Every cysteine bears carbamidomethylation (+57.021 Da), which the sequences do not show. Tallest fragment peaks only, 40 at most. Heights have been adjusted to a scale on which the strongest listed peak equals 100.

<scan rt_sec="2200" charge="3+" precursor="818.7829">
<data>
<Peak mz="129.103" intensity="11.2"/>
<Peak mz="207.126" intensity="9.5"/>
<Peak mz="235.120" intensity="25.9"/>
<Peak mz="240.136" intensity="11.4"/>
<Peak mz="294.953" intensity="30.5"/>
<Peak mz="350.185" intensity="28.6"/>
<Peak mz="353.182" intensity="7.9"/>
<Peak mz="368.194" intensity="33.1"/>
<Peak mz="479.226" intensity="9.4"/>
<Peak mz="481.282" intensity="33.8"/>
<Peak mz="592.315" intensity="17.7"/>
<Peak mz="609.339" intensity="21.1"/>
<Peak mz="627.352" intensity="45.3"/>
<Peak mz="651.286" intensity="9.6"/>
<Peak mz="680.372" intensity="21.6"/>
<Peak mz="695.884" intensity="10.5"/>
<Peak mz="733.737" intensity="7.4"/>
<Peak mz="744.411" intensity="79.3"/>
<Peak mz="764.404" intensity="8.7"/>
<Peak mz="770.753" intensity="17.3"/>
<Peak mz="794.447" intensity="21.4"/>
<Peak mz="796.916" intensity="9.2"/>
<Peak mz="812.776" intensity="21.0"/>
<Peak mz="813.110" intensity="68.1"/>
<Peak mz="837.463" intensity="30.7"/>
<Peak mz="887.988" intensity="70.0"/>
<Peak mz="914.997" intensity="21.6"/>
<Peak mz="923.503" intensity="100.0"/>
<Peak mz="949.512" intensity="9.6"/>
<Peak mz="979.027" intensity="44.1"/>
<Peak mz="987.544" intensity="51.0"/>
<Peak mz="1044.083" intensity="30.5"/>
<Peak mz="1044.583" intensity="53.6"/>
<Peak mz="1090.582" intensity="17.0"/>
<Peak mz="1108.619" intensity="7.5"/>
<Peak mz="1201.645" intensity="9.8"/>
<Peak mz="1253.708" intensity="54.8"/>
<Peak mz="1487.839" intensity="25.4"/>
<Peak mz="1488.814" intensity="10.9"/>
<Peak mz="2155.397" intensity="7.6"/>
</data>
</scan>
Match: (pyro)-QKQLQATSVPHPVSRPLNNTQK
ID confidence: 0.90
PTMs: cyclisation to pyroglutamate on the N-terminus; Calculated mass: 2453.3139 Da; Intensity explained: 87%; Bonds covered: 10 of 21; Order not shown by the fragments: Q1-K2, S8-V9, P12-T20, Q21-K22
Fragment ions: 129.103 (y1-H2O), 207.126 (PH-CO internal), 235.120 (PH internal), 240.136 (b2), 350.185 (b3-H2O), 368.194 (b3), 481.282 (b4), 592.315 (b5-NH3), 609.339 (b5), 627.352 (y11++), 680.372 (b6), 695.884 (y12++), 744.411 (y13++), 764.404 (b7-NH3), 812.776 (p-H2O+++), 813.110 (p-NH3+++), 837.463 (y15++), 887.988 (y16++), 914.997 (y17-NH3++), 923.503 (y17++), 949.512 (b9-H2O), 979.027 (y18-NH3++), 987.544 (y18++), 1044.083 (y19++), 1044.583 (y19++ 13C), 1090.582 (b20++), 1201.645 (b11), 1253.708 (y11), 1487.839 (y13)

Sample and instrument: Species sampled: Homo sapiens. Enzymatic digestion was performed using trypsin. MS2 fragmentation method: HCD.